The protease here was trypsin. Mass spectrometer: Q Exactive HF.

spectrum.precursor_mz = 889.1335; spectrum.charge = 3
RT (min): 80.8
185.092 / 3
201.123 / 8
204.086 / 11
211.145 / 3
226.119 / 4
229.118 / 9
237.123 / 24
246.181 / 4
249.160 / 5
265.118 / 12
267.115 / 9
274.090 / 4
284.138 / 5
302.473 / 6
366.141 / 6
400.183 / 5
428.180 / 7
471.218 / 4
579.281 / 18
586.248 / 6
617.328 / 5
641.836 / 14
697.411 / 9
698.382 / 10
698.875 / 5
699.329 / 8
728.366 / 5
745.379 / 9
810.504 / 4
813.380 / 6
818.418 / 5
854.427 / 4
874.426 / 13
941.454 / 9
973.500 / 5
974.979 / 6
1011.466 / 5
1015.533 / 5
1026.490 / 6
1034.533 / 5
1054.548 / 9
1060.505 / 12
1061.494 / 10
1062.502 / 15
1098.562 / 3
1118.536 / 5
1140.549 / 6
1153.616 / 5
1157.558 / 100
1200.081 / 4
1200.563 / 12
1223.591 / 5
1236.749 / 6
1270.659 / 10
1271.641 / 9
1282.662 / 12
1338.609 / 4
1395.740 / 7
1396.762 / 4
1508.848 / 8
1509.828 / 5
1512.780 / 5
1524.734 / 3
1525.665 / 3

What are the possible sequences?
SPSQADINKIVQ(+0.98)ILPWEQNEQVK
Confidence in the match: firm

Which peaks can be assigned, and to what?
b2: 185.092
DI-CO internal: 201.123
LP internal: 211.145
DI internal: 229.118
y2: 246.181
PW internal: 284.138
b4: 400.183
b5: 471.218
y9 2+: 579.281
b6: 586.248
y5: 617.328
b12 2+: 641.836
b13 2+: 698.382
b7: 699.329
y6-NH3: 728.366
y6: 745.379
b8: 813.380
y7: 874.426
b9: 941.454
b10: 1054.548
y8: 1060.505
y9-NH3: 1140.549
b11: 1153.616
y9: 1157.558
y10: 1270.659
b12: 1282.662
b13: 1395.740
b14: 1508.848
y12: 1512.780

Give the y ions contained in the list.
y2, y5, y6, y7, y8, y9, y10 and y12.